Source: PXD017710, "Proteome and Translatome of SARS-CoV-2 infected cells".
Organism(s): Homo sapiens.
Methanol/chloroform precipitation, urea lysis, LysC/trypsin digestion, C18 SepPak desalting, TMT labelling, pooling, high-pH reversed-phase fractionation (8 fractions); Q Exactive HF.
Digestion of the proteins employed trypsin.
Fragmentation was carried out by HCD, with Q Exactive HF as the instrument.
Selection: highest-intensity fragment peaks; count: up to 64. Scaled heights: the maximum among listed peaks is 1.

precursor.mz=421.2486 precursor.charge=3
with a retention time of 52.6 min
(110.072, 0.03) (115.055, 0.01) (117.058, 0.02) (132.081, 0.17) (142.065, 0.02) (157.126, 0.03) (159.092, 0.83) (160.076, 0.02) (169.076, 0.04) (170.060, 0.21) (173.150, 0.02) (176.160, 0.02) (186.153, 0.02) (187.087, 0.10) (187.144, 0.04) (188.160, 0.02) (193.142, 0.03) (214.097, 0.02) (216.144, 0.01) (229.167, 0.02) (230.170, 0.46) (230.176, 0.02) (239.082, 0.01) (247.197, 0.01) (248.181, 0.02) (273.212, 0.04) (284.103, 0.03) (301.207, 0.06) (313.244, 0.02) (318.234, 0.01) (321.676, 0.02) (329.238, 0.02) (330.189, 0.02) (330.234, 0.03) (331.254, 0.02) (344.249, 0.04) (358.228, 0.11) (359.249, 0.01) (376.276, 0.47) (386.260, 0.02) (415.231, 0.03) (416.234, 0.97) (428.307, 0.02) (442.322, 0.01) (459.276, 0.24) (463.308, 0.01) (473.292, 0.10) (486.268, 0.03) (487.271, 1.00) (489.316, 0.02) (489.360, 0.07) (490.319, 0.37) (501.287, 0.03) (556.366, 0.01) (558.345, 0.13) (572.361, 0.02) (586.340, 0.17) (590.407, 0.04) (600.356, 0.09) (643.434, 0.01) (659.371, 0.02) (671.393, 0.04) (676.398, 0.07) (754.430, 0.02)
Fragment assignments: immonium W = 159.092; intact tag = 230.170; a1+ = 273.212; b1+ = 301.207; y3-NH3++ = 330.189; y1-NH3+ = 359.249; y1+ = 376.276; b2+ = 416.234; a3+ = 459.276; y2-NH3+ = 473.292; b3+ = 487.271; y2+ = 490.319; a4+ = 558.345; b4+ = 586.340; y3-NH3+ = 659.371; y3+ = 676.398
Sequence: [TMT6plex]-ADAVWNK[TMT6plex] (99%)
PTMs: a TMT 6/10/11-plex tag on the N-terminus and a TMT 6/10/11-plex tag on K7 | Molecular formula: C52[13C]8H94N12[15N]2O15 | Intensity explained: 75% | Residues whose order the peaks leave open: none